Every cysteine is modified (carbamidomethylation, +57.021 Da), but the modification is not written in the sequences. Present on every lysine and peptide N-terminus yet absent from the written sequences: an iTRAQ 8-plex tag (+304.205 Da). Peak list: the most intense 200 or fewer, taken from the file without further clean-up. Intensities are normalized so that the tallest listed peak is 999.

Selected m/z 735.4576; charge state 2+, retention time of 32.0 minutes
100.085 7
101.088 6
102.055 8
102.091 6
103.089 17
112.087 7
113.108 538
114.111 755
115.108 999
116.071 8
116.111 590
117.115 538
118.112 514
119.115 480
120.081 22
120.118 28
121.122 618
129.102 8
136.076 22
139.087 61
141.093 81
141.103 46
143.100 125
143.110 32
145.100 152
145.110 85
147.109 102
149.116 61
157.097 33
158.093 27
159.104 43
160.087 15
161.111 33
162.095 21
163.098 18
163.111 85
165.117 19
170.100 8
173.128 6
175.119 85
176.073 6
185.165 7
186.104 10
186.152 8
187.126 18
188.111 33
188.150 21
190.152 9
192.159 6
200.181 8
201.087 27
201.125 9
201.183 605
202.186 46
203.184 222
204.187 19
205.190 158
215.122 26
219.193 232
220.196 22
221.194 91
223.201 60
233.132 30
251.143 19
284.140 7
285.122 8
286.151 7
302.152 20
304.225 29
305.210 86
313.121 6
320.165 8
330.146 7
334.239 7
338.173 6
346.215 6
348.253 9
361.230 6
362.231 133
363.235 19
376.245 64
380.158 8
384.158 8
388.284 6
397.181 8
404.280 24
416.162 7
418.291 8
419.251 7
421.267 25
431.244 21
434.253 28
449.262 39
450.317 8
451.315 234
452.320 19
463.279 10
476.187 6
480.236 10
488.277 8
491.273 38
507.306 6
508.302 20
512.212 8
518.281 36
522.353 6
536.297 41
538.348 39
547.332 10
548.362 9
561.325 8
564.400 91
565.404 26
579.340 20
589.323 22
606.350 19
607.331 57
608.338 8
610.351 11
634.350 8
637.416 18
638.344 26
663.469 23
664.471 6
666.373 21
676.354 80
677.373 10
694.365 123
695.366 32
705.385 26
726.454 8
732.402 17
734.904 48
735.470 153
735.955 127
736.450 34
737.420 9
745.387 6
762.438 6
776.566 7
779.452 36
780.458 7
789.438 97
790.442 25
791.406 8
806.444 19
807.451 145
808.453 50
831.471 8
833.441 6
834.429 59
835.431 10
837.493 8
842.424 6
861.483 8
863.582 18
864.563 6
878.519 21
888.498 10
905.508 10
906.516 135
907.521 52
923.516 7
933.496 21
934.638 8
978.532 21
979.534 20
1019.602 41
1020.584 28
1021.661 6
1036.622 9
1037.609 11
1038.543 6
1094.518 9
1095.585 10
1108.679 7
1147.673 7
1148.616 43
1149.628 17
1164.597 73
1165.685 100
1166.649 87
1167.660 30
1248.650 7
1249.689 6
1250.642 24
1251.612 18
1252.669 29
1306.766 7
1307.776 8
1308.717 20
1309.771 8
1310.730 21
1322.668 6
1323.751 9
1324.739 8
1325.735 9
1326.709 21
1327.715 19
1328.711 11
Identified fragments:
y1	451.315
y2	564.400
y3	663.469
y5	863.582
y7	1021.661
y8	1108.679
b1	362.231
b2	449.262
b3	536.297
b4	607.331
b5	694.365
b6	807.451
b7	906.516
b8	1019.602
b3-H2O	518.281
b4-H2O	589.323
b5-H2O	676.354
b6-H2O	789.438
b7-H2O	888.498
a1	334.239
a2	421.267
a3	508.302
a4	579.340
a5	666.373
a6	779.452
a7	878.519
p-H2O²⁺	726.454
whole tag	305.210
reporter ion	113.108
reporter ion	114.111
reporter ion	115.108
reporter ion	116.111
reporter ion	117.115
reporter ion	118.112
reporter ion	119.115
reporter ion	120.118
reporter ion	121.122
b1 isotope	363.235
y1 isotope	452.320
y2 isotope	565.404
b4 isotope	608.338
y3 isotope	664.471
b5 isotope	695.366
a6 isotope	780.458
b6-H2O isotope	790.442
b6 isotope	808.453
b7 isotope	907.521
Assignment: GSSASLVLK, 99%
Mods: only the fixed ones; Elemental formula: C51[13C]14H116N16[15N]2O19; Precursor error: -4.6 ppm; Bond coverage: 8 of 8; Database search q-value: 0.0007; Protein match: Solute carrier family 25 member 3 (SLC25A3, Q00325); Position in protein: 296-304; Taxon: Homo sapiens; Stretches of unproven order: none

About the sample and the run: Organism: Homo sapiens. The sample: material: uterosacral ligament connective tissue. Cleavage enzyme: trypsin. Which instrument? Q Exactive.